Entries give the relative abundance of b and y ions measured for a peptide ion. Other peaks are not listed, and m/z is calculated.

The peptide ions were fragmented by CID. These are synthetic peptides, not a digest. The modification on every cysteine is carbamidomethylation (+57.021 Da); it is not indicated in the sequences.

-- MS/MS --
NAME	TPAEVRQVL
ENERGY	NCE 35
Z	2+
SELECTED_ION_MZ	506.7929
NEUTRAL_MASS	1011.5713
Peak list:
{199.108, 79}[b2] {231.170, 38}[y2] {270.145, 85}[b3] {359.229, 17}[y3] {372.224, 8}[y6^2] {391.711, 287}[b7^2] {399.187, 149}[b4] {407.743, 41}[y7^2] {441.246, 1000}[b8^2] {456.269, 570}[y8^2]
{498.256, 207}[b5] {515.330, 148}[y4] {614.398, 265}[y5] {654.357, 40}[b6] {743.441, 176}[y6] {782.416, 156}[b7] {814.478, 280}[y7] {881.484, 93}[b8] {911.531, 25}[y8]

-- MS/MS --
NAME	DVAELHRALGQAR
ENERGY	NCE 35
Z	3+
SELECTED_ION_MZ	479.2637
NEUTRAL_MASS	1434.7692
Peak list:
{175.119, 30}[y1] {187.611, 999}[y3^2] {215.103, 415}[b2] {216.122, 41}[y4^2] {246.156, 31}[y2] {272.664, 21}[y5^2] {286.140, 117}[b3] {308.182, 6}[y6^2] {333.166, 9}[b6^2] {374.215, 27}[y3]
{415.182, 134}[b4] {431.236, 336}[y4] {446.735, 233}[b8^2] {503.277, 201}[b9^2] {528.266, 128}[b5] {531.788, 24}[b10^2] {544.320, 165}[y5] {575.826, 1000}[y10^2] {595.817, 41}[b11^2] {615.357, 160}[y6]
{631.336, 49}[b12^2] {660.878, 17}[y12^2] {665.325, 148}[b6] {771.458, 5}[y7] {821.426, 5}[b7] {892.464, 5}[b8] {908.517, 1}[y8] {1005.548, 1}[b9] {1021.601, 1}[y9] {1062.569, 1}[b10]
{1150.644, 1}[y10] {1190.628, 1}[b11]

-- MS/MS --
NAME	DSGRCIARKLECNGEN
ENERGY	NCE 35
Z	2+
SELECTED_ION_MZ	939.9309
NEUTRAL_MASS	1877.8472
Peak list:
{319.125, 1}[y3] {416.189, 16}[b4] {433.168, 12}[y4] {458.725, 1}[b8^2] {482.214, 1}[y8^2] {522.772, 7}[b9^2] {560.264, 1}[y9^2] {576.219, 14}[b5] {579.314, 4}[b10^2] {593.198, 8}[y5]
{643.835, 74}[b11^2] {652.325, 3}[y11^2] {689.304, 15}[b6] {722.241, 7}[y6] {723.851, 17}[b12^2] {732.340, 18}[y12^2] {760.341, 16}[b7] {780.872, 30}[b13^2] {809.383, 20}[b14^2] {810.391, 22}[y13^2]
{835.325, 14}[y7] {838.901, 33}[y14^2] {873.904, 950}[b15^2] {882.417, 1000}[y15^2] {916.442, 36}[b8] {963.420, 17}[y8] {1044.537, 6}[b9] {1119.521, 6}[y9] {1157.621, 6}[b10] {1190.558, 8}[y10]
{1286.663, 22}[b11] {1303.642, 5}[y11] {1446.694, 10}[b12] {1463.673, 10}[y12]